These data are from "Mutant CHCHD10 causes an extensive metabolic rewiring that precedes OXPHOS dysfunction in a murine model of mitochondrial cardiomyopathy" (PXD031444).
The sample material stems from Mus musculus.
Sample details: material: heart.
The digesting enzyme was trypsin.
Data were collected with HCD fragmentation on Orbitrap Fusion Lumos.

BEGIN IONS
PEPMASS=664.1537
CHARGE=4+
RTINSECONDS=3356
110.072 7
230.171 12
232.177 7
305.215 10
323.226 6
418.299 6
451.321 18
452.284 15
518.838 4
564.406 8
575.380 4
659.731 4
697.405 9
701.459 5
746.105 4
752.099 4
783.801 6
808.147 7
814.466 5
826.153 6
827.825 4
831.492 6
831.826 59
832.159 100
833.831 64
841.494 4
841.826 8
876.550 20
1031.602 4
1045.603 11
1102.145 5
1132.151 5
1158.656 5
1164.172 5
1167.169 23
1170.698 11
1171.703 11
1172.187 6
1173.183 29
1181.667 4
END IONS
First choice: (tmtpro)-LK(tmtpro)GELLRPSPTC(cam)EIK(tmtpro)
Conf.: 90%
Modified residues: a TMTpro tag on the N-terminus, a TMTpro tag on K2, carbamidomethylation on C12 and a TMTpro tag on K15
Theoretical neutral mass: 2652.5818 Da
Precursor error: +1.5 ppm
Explained intensity: 16%
Backbone bonds with an ion: 5 of 14
Protein match: Titin (Ttn, A2ASS6)
Residues whose order the peaks leave open: K2-E4, L6-E13
Marked peaks: [(305.215, "intact tag"), (418.299, "b1"), (451.321, "y1"), (518.838, "b4++"), (564.406, "y2"), (575.380, "b5++"), (697.405, "b13+++"), (701.459, "b7-NH3++"), (746.105, "y14+++"), (1045.603, "b13++"), (1102.145, "b14++")]